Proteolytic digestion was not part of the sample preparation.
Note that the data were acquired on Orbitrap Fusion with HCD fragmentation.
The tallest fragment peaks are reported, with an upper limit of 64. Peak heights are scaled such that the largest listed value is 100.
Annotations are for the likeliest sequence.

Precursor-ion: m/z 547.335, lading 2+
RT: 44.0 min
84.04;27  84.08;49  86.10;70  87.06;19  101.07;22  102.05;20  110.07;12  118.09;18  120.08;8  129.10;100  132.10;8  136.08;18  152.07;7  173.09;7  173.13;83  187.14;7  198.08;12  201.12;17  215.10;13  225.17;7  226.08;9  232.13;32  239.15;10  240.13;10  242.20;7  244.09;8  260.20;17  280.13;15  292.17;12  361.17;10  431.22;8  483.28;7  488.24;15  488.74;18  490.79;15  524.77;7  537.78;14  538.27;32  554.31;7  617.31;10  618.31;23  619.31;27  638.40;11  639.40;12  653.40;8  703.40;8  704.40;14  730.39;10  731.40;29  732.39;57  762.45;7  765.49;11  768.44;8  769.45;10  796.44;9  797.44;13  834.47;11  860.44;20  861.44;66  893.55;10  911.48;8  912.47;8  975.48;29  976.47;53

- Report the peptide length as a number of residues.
  Length: 9 residues.

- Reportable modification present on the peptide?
  Negative.

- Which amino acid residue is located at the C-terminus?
  L/I, that is, leucine or isoleucine.

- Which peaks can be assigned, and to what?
  y1 (132.10), y2 (260.20), y6 (765.49), y7 (893.55), b2 (201.12), b7 (834.47), b6-H2O (653.40), a2 (173.13), Q-NH3 immonium (84.04), K-NH3 immonium (84.08), L/I immonium (86.10), Q immonium (101.07), Y immonium (136.08)

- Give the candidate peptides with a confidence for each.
  SLQKTIYKL, 98%

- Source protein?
  Rho-associated protein kinase 1 (ROCK1, Q13464), residues 427 to 435.

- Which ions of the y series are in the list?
  y1, y2, y6 and y7.

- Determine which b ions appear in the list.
  b2 and b7.